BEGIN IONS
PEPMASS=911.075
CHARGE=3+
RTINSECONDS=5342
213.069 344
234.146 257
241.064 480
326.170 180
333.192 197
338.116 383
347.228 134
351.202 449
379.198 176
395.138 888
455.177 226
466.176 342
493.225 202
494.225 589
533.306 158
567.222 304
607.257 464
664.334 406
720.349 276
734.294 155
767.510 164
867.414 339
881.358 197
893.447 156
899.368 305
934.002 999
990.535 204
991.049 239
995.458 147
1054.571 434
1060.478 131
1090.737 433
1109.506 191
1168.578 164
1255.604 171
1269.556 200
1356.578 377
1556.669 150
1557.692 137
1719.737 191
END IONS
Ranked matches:
#1 C[Pyro-carbamidomethyl]PPGATGQFIYSLSC[Carbamidomethyl]NQFLNC[Carbamidomethyl]WK [75%]
#2 other [25%]
Observed mass: 2730.203 Da
Labelled peaks: 333.192 -> y2; 493.225 -> y3; 607.257 -> y4; 720.349 -> y5; 867.414 -> y6; 995.458 -> y7; 1109.506 -> y8; 1269.556 -> y9; 1356.578 -> y10; 1556.669 -> y12; 1719.737 -> y13; 241.064 -> b2; 338.116 -> b3; 395.138 -> b4; 466.176 -> b5; 567.222 -> b6; 899.368 -> b9; 734.294 -> b8-H2O; 881.358 -> b9-H2O; 213.069 -> a2

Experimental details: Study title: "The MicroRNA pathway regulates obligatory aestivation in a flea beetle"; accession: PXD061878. Material from Psylliodes chrysocephalus was analysed. Experimental condition: material: whole body, adult females (pool of 4). Proteins were cut into peptides with trypsin. Fragment spectra were generated by HCD and measured on Q Exactive.